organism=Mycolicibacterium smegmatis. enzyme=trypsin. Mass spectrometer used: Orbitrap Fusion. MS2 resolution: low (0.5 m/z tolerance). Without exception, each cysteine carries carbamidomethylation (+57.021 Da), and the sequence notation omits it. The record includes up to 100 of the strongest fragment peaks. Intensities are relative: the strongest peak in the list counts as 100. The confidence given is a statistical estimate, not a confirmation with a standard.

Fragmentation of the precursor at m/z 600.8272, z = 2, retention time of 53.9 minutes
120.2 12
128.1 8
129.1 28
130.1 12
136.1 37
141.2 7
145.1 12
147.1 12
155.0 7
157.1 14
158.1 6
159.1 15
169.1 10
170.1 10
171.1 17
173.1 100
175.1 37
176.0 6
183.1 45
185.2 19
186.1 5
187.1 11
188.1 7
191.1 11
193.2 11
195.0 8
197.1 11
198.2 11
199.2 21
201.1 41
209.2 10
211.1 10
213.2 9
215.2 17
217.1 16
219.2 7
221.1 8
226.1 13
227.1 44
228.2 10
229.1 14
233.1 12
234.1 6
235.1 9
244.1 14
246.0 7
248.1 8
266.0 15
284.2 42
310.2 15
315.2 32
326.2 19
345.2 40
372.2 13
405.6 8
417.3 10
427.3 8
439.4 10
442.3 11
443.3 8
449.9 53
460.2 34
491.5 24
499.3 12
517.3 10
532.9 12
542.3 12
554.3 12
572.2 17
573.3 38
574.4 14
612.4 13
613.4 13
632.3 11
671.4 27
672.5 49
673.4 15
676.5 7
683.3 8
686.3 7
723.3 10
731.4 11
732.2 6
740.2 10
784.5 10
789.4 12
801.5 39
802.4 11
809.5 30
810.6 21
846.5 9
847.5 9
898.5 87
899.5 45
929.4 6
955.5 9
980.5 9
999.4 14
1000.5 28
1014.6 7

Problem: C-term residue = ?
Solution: The residue is lysine (K).

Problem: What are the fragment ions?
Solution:
- 129.1: y1-H2O
- 147.1: y1
- 173.1: a2
- 183.1: b2-H2O
- 201.1: b2
- 284.2: b3-H2O
- 315.2: y3
- 417.3: b4
- 443.3: y4
- 554.3: y5-H2O
- 572.2: y5
- 671.4: y6
- 784.5: y7
- 899.5: y8
- 1000.5: y9

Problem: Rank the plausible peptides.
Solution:
  SLTDLVEQPAK (very likely)
  SLTDLVEQAPK (long shot)

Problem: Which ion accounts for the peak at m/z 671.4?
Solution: m/z 671.4, ion y6, the last 6 residues (VEQPAK), charge 1+.

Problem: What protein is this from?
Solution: Bacterial proteasome activator (bpa, A0R5Z0), residues 32 to 42.

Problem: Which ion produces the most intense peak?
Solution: The ion a2 gives the peak at m/z 173.1; it corresponds to the first 2 residues (SL), charge 1+, minus CO.

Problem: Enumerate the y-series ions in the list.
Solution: y1, y3, y4, y5, y6, y7, y8 and y9.